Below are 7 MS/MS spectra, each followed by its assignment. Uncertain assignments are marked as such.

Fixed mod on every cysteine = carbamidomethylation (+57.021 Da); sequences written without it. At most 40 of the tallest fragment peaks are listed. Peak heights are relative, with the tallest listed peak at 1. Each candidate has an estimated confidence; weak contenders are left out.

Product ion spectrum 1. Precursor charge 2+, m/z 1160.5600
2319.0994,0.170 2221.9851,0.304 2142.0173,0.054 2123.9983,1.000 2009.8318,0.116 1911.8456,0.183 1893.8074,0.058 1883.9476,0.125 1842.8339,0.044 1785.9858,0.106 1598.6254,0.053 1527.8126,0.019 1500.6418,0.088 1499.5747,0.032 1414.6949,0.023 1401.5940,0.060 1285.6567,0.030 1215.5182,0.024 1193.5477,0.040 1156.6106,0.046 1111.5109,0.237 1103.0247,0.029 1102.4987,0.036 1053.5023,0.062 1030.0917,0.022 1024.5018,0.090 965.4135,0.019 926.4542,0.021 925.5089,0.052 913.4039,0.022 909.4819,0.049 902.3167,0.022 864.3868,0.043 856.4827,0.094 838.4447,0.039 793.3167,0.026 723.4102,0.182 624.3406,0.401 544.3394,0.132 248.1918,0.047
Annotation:
y2	248.1918
y5	544.3394
y8	856.4827
y14	1527.8126
y17	1883.9476
b7	793.3167
b9	965.4135
y9-H3PO4	925.5089
y17-H3PO4	1785.9858
Suggested sequence: GYTDPCVATSLK(+4)S(ph)PSQPQAPK(+4)
Chance of being right: 85%

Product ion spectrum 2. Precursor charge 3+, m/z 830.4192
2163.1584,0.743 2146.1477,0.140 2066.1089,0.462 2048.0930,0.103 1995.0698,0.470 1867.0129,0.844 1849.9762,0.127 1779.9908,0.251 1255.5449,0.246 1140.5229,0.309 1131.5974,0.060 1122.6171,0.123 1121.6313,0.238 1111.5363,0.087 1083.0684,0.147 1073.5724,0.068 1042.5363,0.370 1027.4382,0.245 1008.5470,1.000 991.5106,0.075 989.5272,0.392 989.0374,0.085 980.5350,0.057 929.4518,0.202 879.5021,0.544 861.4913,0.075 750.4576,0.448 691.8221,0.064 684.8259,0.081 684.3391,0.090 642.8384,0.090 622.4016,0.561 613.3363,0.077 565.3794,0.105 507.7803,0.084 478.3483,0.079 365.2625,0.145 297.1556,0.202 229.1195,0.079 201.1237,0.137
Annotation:
y3	365.2625
y4	478.3483
y5	565.3794
y6	622.4016
y7	750.4576
y8	879.5021
y9	1008.5470
y10	1121.6313
b2	229.1195
b11	1255.5449
b12^2	684.8259
y8-H2O	861.4913
y16-H3PO4	1779.9908
y17-H3PO4	1867.0129
y18-H3PO4	1995.0698
y19-H3PO4	2066.1089
y20-H3PO4	2163.1584
a2	201.1237
int. PAQ	297.1556
Suggested sequence: LDPAQSAS(ph)R(+6)ENLLEEQGSIALR(+6)
Chance of being right: 65%
Also possible: LDPAQS(ph)ASR(+6)ENLLEEQGSIALR(+6), 35%

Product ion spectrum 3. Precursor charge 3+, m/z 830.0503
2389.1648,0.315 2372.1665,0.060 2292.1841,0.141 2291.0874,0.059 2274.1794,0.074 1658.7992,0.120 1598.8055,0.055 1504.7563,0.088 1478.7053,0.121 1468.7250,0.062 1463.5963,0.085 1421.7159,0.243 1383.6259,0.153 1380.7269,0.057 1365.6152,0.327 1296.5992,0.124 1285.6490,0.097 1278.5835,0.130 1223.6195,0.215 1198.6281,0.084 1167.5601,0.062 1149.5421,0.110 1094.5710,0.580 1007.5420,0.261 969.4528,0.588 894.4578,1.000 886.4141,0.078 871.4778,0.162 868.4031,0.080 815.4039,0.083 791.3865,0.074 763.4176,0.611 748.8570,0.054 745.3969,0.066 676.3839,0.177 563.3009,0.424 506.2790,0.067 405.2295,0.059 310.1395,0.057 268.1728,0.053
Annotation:
y2	268.1728
y3	405.2295
y4	506.2790
y5	563.3009
y6	676.3839
y7	763.4176
y8	894.4578
y9	1007.5420
y10	1094.5710
y11	1223.6195
y13	1421.7159
b8	886.4141
y14-H3PO4	1504.7563
b8-H2O	868.4031
b9-H3PO4	969.4528
b11-H3PO4	1167.5601
b12-H3PO4	1296.5992
b13-H3PO4	1383.6259
b13-H2O	1463.5963
b14-H3PO4^2	748.8570
Suggested sequence: GELR(+6)S(ph)GSLT(ph)PTESIMSLGTHSR(+6)
Chance of being right: 75%
Also possible: GELR(+6)SGS(ph)LT(ph)PTESIMSLGTHSR(+6), 20%

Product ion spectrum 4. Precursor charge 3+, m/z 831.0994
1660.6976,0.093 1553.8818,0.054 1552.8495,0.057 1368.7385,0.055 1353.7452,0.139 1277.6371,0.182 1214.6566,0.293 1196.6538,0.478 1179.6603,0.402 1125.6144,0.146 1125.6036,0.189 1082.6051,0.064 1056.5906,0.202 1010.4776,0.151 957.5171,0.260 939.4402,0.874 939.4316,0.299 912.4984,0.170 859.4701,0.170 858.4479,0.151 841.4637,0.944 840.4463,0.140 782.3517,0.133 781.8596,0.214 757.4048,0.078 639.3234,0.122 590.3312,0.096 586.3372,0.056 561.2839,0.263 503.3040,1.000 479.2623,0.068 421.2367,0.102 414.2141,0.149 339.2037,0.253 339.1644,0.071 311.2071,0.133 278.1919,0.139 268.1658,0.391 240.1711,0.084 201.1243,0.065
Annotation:
y2	278.1919
y5	503.3040
y9	939.4402
y10	1010.4776
y13	1277.6371
y13^2	639.3234
b3	414.2141
b4	561.2839
b6	757.4048
b7	858.4479
b8	957.5171
b8^2	479.2623
b9	1056.5906
b11	1214.6566
b13	1368.7385
b15	1552.8495
y6-H3PO4	586.3372
y9-H3PO4	841.4637
y9-H3PO4^2	421.2367
y10-H3PO4	912.4984
y12-H3PO4	1082.6051
y13-H3PO4	1179.6603
y13-H3PO4^2	590.3312
b7-H2O	840.4463
b10-H2O	1125.6144
b11-H2O	1196.6538
int. VT	201.1243
int. PGL	268.1658
int. APGL	339.2037
Suggested sequence: YIHFPVTVVSAPGLAPSAT(ph)PGAPR(+6)
Chance of being right: 90%
Also possible: YIHFPVTVVSAPGLAPS(ph)ATPGAPR(+6), 5%

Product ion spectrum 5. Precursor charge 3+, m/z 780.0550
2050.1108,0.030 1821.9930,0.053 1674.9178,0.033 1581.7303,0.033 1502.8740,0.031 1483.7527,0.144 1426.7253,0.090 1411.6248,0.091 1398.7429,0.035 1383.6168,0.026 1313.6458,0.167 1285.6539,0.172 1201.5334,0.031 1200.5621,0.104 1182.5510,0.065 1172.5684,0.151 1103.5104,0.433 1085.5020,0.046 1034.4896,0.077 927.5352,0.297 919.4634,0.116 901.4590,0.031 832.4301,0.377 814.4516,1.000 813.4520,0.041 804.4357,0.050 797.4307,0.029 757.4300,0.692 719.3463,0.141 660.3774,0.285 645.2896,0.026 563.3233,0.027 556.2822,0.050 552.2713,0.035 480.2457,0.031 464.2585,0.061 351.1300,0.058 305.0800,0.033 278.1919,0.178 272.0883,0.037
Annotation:
y2	278.1919
y4	464.2585
y5	563.3233
y6	660.3774
y7	757.4300
y8	814.4516
y9	927.5352
b4	556.2822
b5	719.3463
b6	832.4301
b7	919.4634
b8	1034.4896
b11	1411.6248
b13	1581.7303
y8-NH3	797.4307
b7-H2O	901.4590
b9-H3PO4	1103.5104
b10-H3PO4	1200.5621
b11-H3PO4	1313.6458
b12-H3PO4	1426.7253
b13-H3PO4	1483.7527
a6	804.4357
int. PPVGE	480.2457
Suggested sequence: R(+6)ETYYLSDS(ph)PLLGPPVGEPR(+6)
Chance of being right: 99%

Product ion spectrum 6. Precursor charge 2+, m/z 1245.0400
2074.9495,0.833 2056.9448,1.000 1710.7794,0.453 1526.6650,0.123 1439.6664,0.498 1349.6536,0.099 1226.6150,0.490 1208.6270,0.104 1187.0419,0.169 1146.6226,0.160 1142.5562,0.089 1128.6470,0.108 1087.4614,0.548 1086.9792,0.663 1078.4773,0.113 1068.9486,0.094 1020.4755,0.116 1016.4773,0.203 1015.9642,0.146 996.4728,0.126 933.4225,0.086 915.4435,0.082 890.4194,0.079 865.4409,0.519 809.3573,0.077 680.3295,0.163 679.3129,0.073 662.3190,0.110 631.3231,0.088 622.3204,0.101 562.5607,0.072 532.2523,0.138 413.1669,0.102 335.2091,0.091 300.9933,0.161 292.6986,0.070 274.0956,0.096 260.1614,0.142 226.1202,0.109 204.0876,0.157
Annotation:
y4	532.2523
y5	631.3231
y7	865.4409
y8	996.4728
y12	1439.6664
y13	1526.6650
y15	1710.7794
y19^2	1086.9792
y19-H3PO4	2074.9495
b7-H3PO4	680.3295
Suggested sequence: LSDPPTS(ph)PSSPSQMMPHVQTHF selected as M+1
Chance of being right: 85%

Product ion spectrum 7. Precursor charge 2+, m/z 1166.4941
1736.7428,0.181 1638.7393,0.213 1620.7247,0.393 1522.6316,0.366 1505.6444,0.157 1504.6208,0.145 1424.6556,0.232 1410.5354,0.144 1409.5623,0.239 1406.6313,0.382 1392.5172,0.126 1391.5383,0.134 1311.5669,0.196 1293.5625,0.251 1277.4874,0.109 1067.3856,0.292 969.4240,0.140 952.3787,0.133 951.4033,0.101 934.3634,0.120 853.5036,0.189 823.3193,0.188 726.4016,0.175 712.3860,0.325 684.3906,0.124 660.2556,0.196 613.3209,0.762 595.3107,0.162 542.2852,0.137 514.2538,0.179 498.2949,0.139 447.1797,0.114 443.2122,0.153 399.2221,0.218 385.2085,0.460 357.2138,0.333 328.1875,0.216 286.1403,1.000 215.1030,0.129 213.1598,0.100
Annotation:
y3	447.1797
b3	286.1403
b4	385.2085
b5	498.2949
b6	613.3209
b7	712.3860
y6-H3PO4	660.2556
y7-H3PO4	823.3193
y9-H3PO4	1067.3856
y13-H3PO4	1522.6316
b6-H2O	595.3107
a4	357.2138
a7	684.3906
int. VL	213.1598
int. DV	215.1030
int. DVL	328.1875
int. ADVL	399.2221
int. DVLD	443.2122
Suggested sequence: VADVLDVLNEVDEYS(ph)GSS(ph)EK(+4)
Chance of being right: 45%
Also possible: VADVLDVLNEVDEYSGS(ph)S(ph)EK(+4), 45%

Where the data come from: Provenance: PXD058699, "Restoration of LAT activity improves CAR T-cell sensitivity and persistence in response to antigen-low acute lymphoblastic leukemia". The material is from Homo sapiens. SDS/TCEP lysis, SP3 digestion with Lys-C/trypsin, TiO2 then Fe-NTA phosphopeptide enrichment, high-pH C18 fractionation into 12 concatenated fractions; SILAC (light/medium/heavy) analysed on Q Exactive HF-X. The protease used was trypsin. Acquisition was done on Q Exactive HF-X. Peaks come from MaxQuant's processed lists, in which most multiply charged fragments are given as 1+.